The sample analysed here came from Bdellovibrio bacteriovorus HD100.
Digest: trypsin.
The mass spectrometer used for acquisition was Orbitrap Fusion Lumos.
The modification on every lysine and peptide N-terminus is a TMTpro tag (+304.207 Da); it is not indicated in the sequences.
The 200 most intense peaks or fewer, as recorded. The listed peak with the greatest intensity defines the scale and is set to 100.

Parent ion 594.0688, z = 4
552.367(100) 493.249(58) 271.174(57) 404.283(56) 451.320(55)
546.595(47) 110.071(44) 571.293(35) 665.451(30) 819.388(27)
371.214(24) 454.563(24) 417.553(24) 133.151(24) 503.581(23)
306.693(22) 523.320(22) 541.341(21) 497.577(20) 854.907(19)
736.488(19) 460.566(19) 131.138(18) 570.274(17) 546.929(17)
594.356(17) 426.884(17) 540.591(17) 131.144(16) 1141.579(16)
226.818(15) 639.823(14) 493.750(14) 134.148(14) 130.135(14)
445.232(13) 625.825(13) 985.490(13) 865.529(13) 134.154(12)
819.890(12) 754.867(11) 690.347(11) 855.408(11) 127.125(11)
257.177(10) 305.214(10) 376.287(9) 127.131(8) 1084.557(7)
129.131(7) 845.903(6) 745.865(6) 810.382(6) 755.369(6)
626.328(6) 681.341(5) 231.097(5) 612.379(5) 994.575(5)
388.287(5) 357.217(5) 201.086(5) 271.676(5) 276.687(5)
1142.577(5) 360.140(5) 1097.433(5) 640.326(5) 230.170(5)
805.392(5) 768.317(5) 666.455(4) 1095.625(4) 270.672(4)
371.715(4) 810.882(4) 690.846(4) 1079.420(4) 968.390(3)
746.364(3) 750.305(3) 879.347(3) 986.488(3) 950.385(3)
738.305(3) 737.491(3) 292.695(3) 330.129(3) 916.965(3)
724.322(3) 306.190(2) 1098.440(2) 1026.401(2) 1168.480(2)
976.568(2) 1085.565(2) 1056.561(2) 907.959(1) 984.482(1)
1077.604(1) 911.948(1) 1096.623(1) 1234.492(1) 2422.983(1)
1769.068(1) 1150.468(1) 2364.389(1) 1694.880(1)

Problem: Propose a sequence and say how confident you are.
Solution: {"VHAEEDVGHTEEALTK": 0.99}

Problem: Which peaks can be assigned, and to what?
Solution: 552.37 y2+, 493.25 b6++, 271.17 b2++, 404.28 b1+, 451.32 y1+, 546.60 b12+++, 110.07 H immonium, 571.29 b8++, 665.45 y3+, 819.39 b12++, 371.21 b4++, 133.15 reporter ion, 503.58 b11+++, 306.69 b3++, 541.34 b2+, 854.91 b13++, 736.49 y4+, 460.57 b10+++, 131.14 reporter ion, 570.27 b13+++, 546.93 b12+++ M+1, 426.88 b9+++, 131.14 reporter ion, 1141.58 b8+, 639.82 b9++, 493.75 b6++ M+1, 134.15 reporter ion, 130.14 reporter ion, 985.49 b6+, 865.53 y5+, 134.15 reporter ion, 819.89 b12++ M+1, 754.87 b11++, 690.35 b10++, 855.41 b13++ M+1, 127.13 reporter ion, 305.21 whole tag, 376.29 a1+, 127.13 reporter ion, 1084.56 b7+, 129.13 reporter ion, 845.90 b13-H2O++, 745.87 b11-H2O++, 810.38 b12-H2O++, 755.37 b11++ M+1, 681.34 b10-H2O++, 231.10 int(TE), 612.38 b3+, 994.58 y6+, 201.09 int(AE), 271.68 b2++ M+1, 276.69 y2++, 1142.58 b8+ M+1, 360.14 int(TEE), 640.33 b9++ M+1, 666.46 y3+ M+1, 1095.63 y7+, 371.72 b4++ M+1, 810.88 b12-H2O++ M+1, 690.85 b10++ M+1, 746.36 b11-H2O++ M+1, 986.49 b6+ M+1, 737.49 y4+ M+1, 330.13 int(AEE), 916.97 y14++, 976.57 y6-H2O+, 1085.57 b7+ M+1, 1056.56 a7+, 907.96 y14-H2O++, 1077.60 y7-H2O+, 1096.62 y7+ M+1

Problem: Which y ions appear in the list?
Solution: y1, y2, y3, y4, y5, y6, y7 and y14.

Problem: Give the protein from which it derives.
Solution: Iron-containing redox enzyme family protein (Bd2464, Q6MKD5), residues 158 to 173.